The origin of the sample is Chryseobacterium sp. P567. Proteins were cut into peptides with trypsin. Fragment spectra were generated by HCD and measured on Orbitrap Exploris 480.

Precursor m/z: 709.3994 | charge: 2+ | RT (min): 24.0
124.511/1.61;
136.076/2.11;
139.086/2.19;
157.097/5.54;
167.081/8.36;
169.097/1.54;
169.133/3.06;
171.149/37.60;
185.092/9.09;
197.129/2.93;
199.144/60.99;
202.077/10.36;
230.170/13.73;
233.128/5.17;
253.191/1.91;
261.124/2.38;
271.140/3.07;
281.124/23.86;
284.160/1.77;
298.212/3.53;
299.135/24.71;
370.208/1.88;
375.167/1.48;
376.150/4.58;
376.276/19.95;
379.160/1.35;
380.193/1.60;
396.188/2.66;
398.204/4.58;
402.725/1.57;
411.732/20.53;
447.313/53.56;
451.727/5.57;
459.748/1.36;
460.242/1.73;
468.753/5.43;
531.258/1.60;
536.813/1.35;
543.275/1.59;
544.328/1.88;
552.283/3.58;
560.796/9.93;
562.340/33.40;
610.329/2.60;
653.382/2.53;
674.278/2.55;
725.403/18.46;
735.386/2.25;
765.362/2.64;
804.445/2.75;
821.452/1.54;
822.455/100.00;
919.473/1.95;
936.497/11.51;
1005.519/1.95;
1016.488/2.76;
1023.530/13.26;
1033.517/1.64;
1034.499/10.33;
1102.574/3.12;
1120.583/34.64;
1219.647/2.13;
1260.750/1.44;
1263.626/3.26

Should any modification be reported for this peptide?
Yes, record a TMT 6/10/11-plex tag on K11.

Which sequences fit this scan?
VVVPSNPYDAK(tmt)
Certainty: near certain, 99%
Other contenders: none close

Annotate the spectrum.
- y1, 376.276
- y2, 447.313
- y3, 562.340
- y4, 725.403
- y5, 822.455
- y5 2+, 411.732
- y6, 936.497
- y6 2+, 468.753
- y7, 1023.530
- y8, 1120.583
- y8 2+, 560.796
- y9, 1219.647
- y9 2+, 610.329
- b2, 199.144
- b3, 298.212
- y3-H2O, 544.328
- y5-H2O, 804.445
- y5-H2O 2+, 402.725
- y6-NH3, 919.473
- y6-H2O 2+, 459.748
- y6-NH3 2+, 460.242
- y7-H2O, 1005.519
- y8-H2O, 1102.574
- y8-NH3 2+, 552.283
- a2, 171.149
- internal PS-CO, 157.097
- internal PS-H2O, 167.081
- internal VP-CO, 169.133
- internal PS, 185.092
- internal VP, 197.129
- internal PY-CO, 233.128
- internal PY, 261.124
- internal PSN-H2O, 281.124
- internal VPS, 284.160
- internal PSN, 299.135
- internal NPY, 375.167
- internal PYD, 376.150
- internal PSNP, 396.188
- internal VPSN, 398.204
- internal PSNPYD, 674.278
- immonium Y, 136.076
- tag ion, 230.170

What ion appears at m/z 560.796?
It is y8 2+ at m/z 560.796: the last 8 residues (PSNPYDAK), charge 2+.

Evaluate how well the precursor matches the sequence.
The error is +1.9 ppm, given a calculated m/z of 709.3981.

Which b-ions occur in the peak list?
b2 and b3.

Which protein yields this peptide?
Pyruvate dehydrogenase complex E1 component subunit beta (EG352_10805, A0AAD0YWH7, Chryseobacterium indologenes), residues 145 to 155 (not unique: other genes encoding it, 3).